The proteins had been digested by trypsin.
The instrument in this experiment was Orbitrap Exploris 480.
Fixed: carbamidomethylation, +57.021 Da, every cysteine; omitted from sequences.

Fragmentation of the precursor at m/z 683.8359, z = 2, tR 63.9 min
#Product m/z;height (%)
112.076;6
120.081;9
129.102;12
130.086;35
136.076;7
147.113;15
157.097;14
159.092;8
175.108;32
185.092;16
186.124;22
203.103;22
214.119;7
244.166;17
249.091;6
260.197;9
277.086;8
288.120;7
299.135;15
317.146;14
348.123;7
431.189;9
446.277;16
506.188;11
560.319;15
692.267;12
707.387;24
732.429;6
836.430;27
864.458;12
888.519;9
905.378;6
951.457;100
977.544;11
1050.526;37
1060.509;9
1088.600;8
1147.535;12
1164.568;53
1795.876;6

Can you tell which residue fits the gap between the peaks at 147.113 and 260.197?
The distance between the peaks is 113.084, which fits the residue mass of leucine or isoleucine (L/I), 113.084.

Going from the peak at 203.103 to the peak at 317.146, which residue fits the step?
For a gap of 114.043, the match is asparagine (N), with residue mass 114.043.

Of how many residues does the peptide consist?
It has 11 residues.

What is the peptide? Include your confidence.
TTNVDEFNWLK
Match confidence: 99%

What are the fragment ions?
{"F immonium": 120.08, "y1-H2O": 129.10, "y1-NH3": 130.09, "y1": 147.11, "W immonium": 159.09, "a2": 175.11, "b2-H2O": 185.09, "int(NV-CO)": 186.12, "b2": 203.10, "int(NV)": 214.12, "y2": 260.20, "b3-H2O": 299.14, "b3": 317.15, "y3": 446.28, "int(DEFN)": 506.19, "y4": 560.32, "y5": 707.39, "y6": 836.43, "y7": 951.46, "y8": 1050.53, "y9-NH3": 1147.54, "y9": 1164.57}
Likely also present: M[Oxidation]EAEGVFEVLPK [z=2] - y2 244.17, b2 277.09, b3 348.12, y6 732.43, y8 888.52, y10 1088.60